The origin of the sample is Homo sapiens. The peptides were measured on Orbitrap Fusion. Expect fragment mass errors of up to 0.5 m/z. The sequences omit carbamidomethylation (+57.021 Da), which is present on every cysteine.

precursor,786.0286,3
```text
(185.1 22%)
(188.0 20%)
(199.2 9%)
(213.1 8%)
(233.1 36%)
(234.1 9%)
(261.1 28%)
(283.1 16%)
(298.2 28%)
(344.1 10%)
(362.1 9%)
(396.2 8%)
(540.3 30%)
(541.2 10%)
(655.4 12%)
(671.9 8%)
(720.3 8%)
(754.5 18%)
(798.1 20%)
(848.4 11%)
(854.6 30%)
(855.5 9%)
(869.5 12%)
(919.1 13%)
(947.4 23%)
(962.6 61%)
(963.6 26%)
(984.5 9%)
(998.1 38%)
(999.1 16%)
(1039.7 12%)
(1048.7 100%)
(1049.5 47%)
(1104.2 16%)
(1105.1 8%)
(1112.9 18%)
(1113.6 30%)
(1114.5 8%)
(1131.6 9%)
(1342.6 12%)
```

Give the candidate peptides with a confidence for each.
METASELGR(+10)EEEDDVDLELR(+10)
Conf.: firm, 99%

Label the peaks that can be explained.
y_1 185.1
a_2 233.1
b_2 261.1
y_2 298.2
b_3-H2O 344.1
b_3 362.1
y_4 540.3
y_4 isotope 541.2
y_5 655.4
y_6 754.5
y_13²⁺ 798.1
y_14²⁺ 854.6
y_7 869.5
y_15²⁺ 919.1
y_16²⁺ 962.6
y_8 984.5
y_17²⁺ 998.1
y_18-H2O²⁺ 1039.7
y_18²⁺ 1048.7
y_19-H2O²⁺ 1104.2
y_19²⁺ 1112.9
y_9 1113.6

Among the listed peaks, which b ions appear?
b2 and b3.

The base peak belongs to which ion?
Assignment for m/z 1048.7: y_18²⁺, i.e. the last 18 residues (TASELGREEEDDVDLELR), charge 2+.

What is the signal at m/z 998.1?
The peak at m/z 998.1 is y_17²⁺: the last 17 residues (ASELGREEEDDVDLELR), charge 2+.

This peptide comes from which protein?
Pre-mRNA-splicing factor SYF1 (XAB2, Q9HCS7), residues 311 to 330.